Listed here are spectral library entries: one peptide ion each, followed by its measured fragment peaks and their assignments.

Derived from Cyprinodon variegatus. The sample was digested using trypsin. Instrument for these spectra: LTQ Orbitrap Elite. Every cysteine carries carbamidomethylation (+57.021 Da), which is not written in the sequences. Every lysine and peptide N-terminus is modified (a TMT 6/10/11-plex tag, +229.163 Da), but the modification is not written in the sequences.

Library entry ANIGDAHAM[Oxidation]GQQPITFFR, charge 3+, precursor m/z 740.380
101.071[268] [imm(Q)]|110.071[8560] [imm(H)]|120.081[936] [imm(F)]|175.119[1267] [y1]|181.109[757] [int AH-CO]|
183.149[594] [int PI-CO]|186.088[361] [int GQ]|209.092[253]|209.103[796] [int AH]|211.144[364] [int PI]|
221.129[257]|230.170[3457] [intact tag]|251.248[3496]|253.242[3411]|255.249[5010]|
255.261[2659]|257.255[1619]|257.268[1606]|261.268[1146]|267.150[281]|
273.213[481] [a1]|294.182[357] [int PIT-H2O]|301.208[980] [b1]|305.160[928] [y2-NH3]|312.192[485] [int PIT]|
315.178[304]|376.276[674]|387.256[269] [a2]|415.250[1608] [b2]|429.088[939]|
430.287[268]|441.248[585]|500.340[468] [a3]|528.334[835] [b3]|531.779[352]|
568.804[367]|570.303[1084] [y4]|585.353[494] [b4]|628.396[646]|672.385[479] [a5]|
680.342[264]|700.382[10000] [b5]|743.424[784] [a6]|763.412[491] [y6-NH3]|770.412[266]|
771.420[6348] [b6]|780.441[2479] [y6]|872.470[278]|880.484[2258]|891.472[469] [y7-NH3]|
908.492[3760]|979.517[1074] [b8]|1093.577[1838] [y9]|1148.582[270]|1150.591[336]|
1159.583[333]|1176.616[1250] [y10-CH4SO]|1231.617[261]|1247.646[2343] [y11-CH4SO]|1414.845[405]|
1438.171[254]|1620.949[263]|1692.482[255]|1855.402[492]
Reliability: 99%

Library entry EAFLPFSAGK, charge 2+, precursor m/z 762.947
120.081[275] [imm(F)]|173.149[466]|175.156[168]|186.153[489]|188.160[282]|
217.134[600]|219.113[223]|229.166[167]|230.170[5884] [intact tag]|245.128[326]|
248.181[147]|251.247[5718]|253.242[8599]|255.249[10000]|255.261[5884]|
257.255[3926]|257.268[3760]|261.269[2517]|275.135[237]|287.192[154]|
303.132[145]|303.223[427]|314.150[162] [int PFS-H2O]|330.270[167]|331.218[2708] [a1]|
332.160[376] [int PFS]|349.219[199]|351.311[246]|359.213[3276] [b1]|376.276[928] [y1]|
402.255[1460] [a2]|402.290[216]|430.249[4893] [b2]|430.287[389]|433.297[1937] [y2]|
436.251[162]|504.335[974] [y3]|531.334[262]|546.381[247]|549.323[2678] [a3]|
555.355[235]|577.318[6001] [b3]|591.366[1521] [y4]|645.375[364]|647.428[385]|
662.407[1019] [a4]|680.369[481]|690.402[2274] [b4]|704.414[221]|732.406[327]|
738.433[874] [y5]|817.474[154] [y6-H2O]|835.487[4521] [y6]|851.479[262]|879.471[188]|
934.510[173]|948.566[512] [y7]|980.527[321]|1095.632[148] [y8]|1096.616[173]|
1367.752[212]|1368.765[251]|1370.772[398]|1524.888[1002] [precursor]
Reliability: 99%